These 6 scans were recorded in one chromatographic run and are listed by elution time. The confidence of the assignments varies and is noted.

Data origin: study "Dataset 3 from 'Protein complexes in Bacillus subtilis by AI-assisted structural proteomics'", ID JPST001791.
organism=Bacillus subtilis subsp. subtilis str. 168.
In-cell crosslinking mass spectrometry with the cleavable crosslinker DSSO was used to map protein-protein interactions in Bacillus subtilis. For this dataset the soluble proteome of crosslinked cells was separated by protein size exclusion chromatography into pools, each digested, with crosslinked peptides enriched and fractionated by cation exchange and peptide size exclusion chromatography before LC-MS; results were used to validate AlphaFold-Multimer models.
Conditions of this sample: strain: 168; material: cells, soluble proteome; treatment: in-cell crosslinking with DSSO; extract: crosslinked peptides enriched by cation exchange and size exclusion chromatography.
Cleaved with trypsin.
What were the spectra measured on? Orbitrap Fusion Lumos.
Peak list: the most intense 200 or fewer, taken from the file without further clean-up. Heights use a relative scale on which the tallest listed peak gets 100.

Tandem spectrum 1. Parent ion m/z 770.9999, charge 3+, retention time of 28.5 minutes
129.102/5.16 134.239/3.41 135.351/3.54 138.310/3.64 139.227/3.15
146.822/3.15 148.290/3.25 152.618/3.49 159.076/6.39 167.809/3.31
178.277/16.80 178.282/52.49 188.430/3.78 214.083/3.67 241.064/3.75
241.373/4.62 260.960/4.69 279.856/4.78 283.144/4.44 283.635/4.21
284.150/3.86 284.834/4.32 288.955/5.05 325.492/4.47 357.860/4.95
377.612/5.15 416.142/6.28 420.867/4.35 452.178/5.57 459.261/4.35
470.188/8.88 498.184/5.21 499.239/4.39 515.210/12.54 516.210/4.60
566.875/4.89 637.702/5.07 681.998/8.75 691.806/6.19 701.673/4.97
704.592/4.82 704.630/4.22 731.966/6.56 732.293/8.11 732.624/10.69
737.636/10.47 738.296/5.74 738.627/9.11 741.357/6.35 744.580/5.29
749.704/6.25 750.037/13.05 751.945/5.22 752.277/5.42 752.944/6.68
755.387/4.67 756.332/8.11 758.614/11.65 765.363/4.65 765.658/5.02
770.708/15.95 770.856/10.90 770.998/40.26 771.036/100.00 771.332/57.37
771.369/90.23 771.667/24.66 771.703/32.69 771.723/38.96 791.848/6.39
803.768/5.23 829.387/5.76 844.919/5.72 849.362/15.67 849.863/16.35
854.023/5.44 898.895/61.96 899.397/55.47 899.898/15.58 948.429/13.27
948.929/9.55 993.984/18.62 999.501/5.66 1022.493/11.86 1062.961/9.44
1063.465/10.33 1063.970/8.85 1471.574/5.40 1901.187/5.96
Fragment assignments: 129.102 y1-H2O, 756.332 y5, 770.998 precursor 3+, 771.332 precursor 3+ iso1, 771.667 precursor 3+ iso2, 849.362 y14 2+, 849.863 y14 2+ iso1
Candidate sequences:
1. AYMTFIHGVEM(+15.99)GDSMWEYK | low, 50%
2. other | low, 50%

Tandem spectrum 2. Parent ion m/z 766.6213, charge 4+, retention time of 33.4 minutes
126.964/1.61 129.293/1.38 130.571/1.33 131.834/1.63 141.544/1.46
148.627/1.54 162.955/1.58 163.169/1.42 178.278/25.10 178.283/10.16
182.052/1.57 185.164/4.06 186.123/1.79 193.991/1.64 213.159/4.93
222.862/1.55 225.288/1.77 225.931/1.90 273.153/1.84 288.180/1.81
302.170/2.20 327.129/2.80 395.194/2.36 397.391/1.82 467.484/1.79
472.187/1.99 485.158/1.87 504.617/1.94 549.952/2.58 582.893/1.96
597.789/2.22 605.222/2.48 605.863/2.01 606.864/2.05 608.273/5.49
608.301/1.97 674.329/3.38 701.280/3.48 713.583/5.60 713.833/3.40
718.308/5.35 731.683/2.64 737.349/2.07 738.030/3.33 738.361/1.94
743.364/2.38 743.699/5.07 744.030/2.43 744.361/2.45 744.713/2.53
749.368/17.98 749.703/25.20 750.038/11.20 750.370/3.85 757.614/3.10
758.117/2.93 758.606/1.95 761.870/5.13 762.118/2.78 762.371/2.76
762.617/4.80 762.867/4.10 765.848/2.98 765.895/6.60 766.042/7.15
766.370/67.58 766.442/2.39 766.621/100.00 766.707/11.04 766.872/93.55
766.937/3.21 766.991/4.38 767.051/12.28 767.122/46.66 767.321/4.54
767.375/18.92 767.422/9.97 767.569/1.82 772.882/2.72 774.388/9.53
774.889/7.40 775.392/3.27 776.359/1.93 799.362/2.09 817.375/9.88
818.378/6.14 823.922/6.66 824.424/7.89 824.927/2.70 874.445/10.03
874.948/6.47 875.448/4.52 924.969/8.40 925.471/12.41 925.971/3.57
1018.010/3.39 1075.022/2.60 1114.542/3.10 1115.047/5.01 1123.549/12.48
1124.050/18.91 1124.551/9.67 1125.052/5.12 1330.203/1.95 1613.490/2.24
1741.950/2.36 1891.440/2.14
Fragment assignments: 185.164 a2, 186.123 y2-H2O, 213.159 b2, 302.170 int(TTV), 327.129 int(PDN), 674.329 y11 2+, 701.280 b6-NH3, 718.308 b6, 749.368 y20 3+, 749.703 y20 3+ iso1, 750.038 y20 3+ iso2, 750.370 precursor-CH4SO 4+, 761.870 precursor-H2O 4+, 762.118 precursor-NH3 4+, 762.371 precursor-NH3 4+ iso1, 762.617 precursor-NH3 4+ iso2, 762.867 precursor-NH3 4+ iso3, 766.370 precursor 4+, 766.621 precursor 4+ iso1, 766.872 precursor 4+ iso2, 774.388 y13 2+, 774.889 y13 2+ iso1, 775.392 y13 2+ iso2, 799.362 b7-H2O, 817.375 b7, 818.378 b7 iso1, 823.922 y14 2+, 824.424 y14 2+ iso1, 824.927 y14 2+ iso2, 874.445 y15 2+, 874.948 y15 2+ iso1, 875.448 y15 2+ iso2, 924.969 y16 2+, 925.471 y16 2+ iso1, 925.971 y16 2+ iso2, 1075.022 y19 2+, 1114.542 y9-H2O, 1123.549 y20 2+, 1124.050 y20 2+ iso1, 1124.551 y20 2+ iso2, 1125.052 y20 2+ iso3
Candidate sequences:
1. VLDEM(+15.99)NVPDNATTVTVTNKEEHEYLGK isolated at M+1 | fairly high, 90%

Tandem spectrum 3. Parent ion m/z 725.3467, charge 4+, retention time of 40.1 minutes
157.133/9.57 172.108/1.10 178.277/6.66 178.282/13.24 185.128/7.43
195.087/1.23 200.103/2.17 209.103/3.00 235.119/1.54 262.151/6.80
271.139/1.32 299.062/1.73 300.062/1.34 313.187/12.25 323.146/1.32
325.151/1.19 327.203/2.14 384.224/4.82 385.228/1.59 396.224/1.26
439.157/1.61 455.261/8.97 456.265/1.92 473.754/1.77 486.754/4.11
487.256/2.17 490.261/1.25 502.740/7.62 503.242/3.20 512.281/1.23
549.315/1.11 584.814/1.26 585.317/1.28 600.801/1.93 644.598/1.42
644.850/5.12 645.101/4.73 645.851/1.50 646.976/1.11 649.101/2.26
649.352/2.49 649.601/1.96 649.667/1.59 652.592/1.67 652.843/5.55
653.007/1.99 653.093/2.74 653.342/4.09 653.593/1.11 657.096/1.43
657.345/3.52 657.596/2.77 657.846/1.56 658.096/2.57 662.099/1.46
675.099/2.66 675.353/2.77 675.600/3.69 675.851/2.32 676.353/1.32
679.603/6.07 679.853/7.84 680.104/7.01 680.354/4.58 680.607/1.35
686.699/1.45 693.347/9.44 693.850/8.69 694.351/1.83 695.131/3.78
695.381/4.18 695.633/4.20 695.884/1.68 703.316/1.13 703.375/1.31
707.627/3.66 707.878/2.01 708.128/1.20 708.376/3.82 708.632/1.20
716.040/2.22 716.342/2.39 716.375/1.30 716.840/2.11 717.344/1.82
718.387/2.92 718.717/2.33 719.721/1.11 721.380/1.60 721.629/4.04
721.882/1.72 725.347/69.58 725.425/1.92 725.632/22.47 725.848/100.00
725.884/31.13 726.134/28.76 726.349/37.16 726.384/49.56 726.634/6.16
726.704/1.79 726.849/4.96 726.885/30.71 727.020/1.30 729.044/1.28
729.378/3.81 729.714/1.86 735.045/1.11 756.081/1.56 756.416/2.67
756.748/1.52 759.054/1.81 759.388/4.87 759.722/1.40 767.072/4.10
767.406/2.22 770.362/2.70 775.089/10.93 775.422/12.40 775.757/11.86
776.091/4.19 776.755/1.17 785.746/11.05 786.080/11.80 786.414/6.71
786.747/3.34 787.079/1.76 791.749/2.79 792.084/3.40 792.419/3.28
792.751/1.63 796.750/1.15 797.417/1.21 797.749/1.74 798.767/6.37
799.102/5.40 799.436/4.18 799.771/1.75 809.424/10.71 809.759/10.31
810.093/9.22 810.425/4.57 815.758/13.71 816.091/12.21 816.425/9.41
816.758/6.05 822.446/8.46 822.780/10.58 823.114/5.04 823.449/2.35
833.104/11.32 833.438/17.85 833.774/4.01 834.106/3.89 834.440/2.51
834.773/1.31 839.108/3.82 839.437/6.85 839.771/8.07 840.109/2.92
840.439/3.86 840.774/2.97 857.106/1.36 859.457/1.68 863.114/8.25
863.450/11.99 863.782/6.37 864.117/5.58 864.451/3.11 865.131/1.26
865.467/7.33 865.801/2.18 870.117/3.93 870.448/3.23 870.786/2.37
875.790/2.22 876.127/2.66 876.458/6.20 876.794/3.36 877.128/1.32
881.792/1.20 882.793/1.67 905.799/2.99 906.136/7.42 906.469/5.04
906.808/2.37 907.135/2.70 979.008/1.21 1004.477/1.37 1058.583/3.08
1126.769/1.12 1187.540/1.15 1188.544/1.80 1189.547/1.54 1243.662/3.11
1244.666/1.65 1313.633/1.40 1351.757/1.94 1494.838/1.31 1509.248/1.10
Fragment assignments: none
Candidate sequences: none found

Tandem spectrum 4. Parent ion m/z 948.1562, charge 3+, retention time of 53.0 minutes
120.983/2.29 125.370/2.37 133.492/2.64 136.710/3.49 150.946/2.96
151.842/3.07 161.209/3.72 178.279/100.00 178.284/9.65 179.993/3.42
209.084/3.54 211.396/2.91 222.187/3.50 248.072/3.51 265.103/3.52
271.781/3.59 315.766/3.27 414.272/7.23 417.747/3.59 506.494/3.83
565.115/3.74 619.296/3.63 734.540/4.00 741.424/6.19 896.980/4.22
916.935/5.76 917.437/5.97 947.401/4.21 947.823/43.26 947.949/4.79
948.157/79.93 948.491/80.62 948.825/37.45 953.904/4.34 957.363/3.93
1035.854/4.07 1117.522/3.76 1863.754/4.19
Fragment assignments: none
Candidate sequences: no reliable match

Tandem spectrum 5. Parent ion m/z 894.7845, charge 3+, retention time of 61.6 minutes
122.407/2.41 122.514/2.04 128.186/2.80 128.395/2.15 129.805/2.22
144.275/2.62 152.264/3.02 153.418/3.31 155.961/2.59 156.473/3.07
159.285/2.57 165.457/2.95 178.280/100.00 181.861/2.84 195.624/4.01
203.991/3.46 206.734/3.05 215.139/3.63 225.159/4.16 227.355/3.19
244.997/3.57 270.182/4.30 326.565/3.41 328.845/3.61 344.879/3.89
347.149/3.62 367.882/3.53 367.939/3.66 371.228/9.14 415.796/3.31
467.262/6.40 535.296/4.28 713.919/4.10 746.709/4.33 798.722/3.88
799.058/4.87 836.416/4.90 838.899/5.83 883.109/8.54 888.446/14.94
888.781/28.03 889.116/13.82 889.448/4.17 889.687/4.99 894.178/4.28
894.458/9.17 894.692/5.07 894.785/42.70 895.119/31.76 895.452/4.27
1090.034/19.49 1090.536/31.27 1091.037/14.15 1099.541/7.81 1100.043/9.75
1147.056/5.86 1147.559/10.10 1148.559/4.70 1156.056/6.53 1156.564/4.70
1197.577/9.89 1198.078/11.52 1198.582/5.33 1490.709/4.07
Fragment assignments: none
Candidate sequences: none found

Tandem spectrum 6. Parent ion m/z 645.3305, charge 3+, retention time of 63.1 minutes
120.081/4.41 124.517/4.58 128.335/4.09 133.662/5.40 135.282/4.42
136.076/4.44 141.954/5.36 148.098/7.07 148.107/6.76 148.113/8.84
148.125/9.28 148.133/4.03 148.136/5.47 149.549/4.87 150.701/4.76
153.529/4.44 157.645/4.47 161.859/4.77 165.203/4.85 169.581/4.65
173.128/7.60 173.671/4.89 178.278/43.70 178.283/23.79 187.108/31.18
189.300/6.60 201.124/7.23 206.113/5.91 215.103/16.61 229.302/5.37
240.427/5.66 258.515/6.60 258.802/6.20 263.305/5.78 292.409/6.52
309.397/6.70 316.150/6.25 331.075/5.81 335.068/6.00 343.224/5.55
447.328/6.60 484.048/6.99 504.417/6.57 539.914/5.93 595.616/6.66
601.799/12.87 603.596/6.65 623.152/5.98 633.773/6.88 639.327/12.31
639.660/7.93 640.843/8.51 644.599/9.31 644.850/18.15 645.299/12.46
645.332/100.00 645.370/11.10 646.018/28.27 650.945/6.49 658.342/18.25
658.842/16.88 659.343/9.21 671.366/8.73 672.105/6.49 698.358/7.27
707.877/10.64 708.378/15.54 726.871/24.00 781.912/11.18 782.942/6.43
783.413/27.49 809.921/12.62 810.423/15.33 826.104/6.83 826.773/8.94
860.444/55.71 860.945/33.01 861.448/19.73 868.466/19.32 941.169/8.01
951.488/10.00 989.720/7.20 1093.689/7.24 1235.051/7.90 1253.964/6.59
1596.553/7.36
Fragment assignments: none
Candidate sequences: unidentified